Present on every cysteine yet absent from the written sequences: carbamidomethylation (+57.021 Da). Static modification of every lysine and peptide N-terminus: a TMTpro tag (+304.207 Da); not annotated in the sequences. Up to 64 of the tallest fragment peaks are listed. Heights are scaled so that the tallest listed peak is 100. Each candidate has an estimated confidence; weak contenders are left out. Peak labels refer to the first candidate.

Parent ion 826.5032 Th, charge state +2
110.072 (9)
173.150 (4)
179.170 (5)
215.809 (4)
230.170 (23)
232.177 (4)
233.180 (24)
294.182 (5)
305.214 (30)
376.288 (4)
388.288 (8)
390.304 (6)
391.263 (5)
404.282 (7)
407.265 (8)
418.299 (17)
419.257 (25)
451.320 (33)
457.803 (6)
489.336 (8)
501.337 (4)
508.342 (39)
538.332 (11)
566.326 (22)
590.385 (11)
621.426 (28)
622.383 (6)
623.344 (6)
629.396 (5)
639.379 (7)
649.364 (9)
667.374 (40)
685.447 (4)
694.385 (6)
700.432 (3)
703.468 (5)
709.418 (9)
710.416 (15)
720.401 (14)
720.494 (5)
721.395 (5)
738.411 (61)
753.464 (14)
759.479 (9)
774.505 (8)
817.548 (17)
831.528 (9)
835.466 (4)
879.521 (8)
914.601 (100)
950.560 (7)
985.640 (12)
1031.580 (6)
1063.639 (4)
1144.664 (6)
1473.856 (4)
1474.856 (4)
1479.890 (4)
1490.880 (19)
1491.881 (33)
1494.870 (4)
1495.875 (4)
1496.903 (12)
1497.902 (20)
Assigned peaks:
internal PPV 294.182
intact tag 305.214
a1 391.263
internal PPVL 407.265
b1 419.257
y1 451.320
y6^2+ 457.803
y2 508.342
a2 538.332
b2 566.326
y3 621.426
a3 639.379
b3-H2O 649.364
b3 667.374
y4-NH3 703.468
a4 710.416
b4-H2O 720.401
y4 720.494
b4 738.411
y5 817.548
b5 835.466
y6 914.601
y7 985.640
b7 1031.580
b8 1144.664
Suggested sequence: NFTAPPVLGK
Confidence: 0.99
Other contenders: nothing close
Modifications: only the fixed ones; Formula: C65[13C]14H128N14[15N]4O19; Calculated monoisotopic mass: 1650.9954 Da; Explained intensity: 60%; Cleavages seen: 9 of 9; Protein: Nuclear pore complex protein Nup214 (NUP214, P35658); Protein positions: 1373-1382; Termini: one end was not made by the enzyme; Residues the ladder does not order: none

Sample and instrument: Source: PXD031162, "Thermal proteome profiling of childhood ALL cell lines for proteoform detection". The sample material stems from Homo sapiens. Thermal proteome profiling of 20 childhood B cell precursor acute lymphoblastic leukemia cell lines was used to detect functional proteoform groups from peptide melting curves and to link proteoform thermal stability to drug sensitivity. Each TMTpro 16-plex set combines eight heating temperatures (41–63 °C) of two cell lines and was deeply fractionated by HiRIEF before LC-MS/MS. Sample conditions: material: cells; health: childhood B cell precursor acute lymphoblastic leukemia; extract: soluble protein after heat treatment; fraction: 56. Protease: trypsin. Precursors were fragmented using HCD; instrument: Q Exactive HF.